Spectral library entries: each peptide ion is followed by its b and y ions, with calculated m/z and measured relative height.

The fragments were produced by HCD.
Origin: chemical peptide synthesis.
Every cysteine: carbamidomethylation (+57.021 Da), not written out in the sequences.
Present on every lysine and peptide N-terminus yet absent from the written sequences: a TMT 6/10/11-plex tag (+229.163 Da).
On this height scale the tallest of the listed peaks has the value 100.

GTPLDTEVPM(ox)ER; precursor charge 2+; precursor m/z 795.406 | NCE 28
<pre>
> [175.1190, 59%] <y1>
> [287.1917, 34%] <b1>
> [304.1616, 13%] <y2>
> [388.2393, 79%] <b2>
> [548.2497, 7%] <y4>
> [598.3762, 15%] <b4>
> [647.3181, 10%] <y5>
> [713.4031, 100%] <b5>
> [877.4084, 16%] <y7>
> [943.4934, 75%] <b7>
> [1042.5618, 47%] <b8>
> [1202.5721, 9%] <y10>
> [1415.6925, 5%] <b11>
</pre>

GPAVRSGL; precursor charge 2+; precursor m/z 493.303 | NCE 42
<pre>
> [132.1019, 18%] <y1>
> [189.1234, 19%] <y2>
> [276.1554, 5%] <y3>
> [287.1917, 28%] <b1>
> [350.2110, 2%] <y7(2+)>
> [355.7292, 25%] <b5(2+)>
> [384.2444, 4%] <b2>
> [399.2452, 6%] <b6(2+)>
> [427.7559, 7%] <b7(2+)>
> [432.2565, 7%] <y4>
> [455.2816, 100%] <b3>
> [531.3250, 5%] <y5>
> [554.3500, 41%] <b4>
> [602.3621, 5%] <y6>
> [699.4148, 17%] <y7>
</pre>

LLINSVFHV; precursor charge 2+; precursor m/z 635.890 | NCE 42
<pre>
> [255.1452, 91%] <y2>
> [343.2543, 54%] <b1>
> [402.2136, 8%] <y3>
> [456.3383, 83%] <b2>
> [569.4224, 62%] <b3>
> [683.4653, 71%] <b4>
> [770.4974, 100%] <b5>
> [869.5658, 38%] <b6>
> [1016.6342, 12%] <b7>
</pre>

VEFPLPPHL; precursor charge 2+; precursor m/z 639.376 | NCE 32
<pre>
> [269.1608, 16%] <y2>
> [329.2386, 5%] <b1>
> [366.2136, 17%] <y3>
> [458.2812, 9%] <b2>
> [463.2664, 67%] <y4>
> [573.8291, 9%] <b8(2+)>
> [605.3496, 29%] <b3>
> [702.4024, 12%] <b4>
> [815.4865, 100%] <b5>
> [820.4716, 1%] <y7>
> [912.5392, 2%] <b6>
</pre>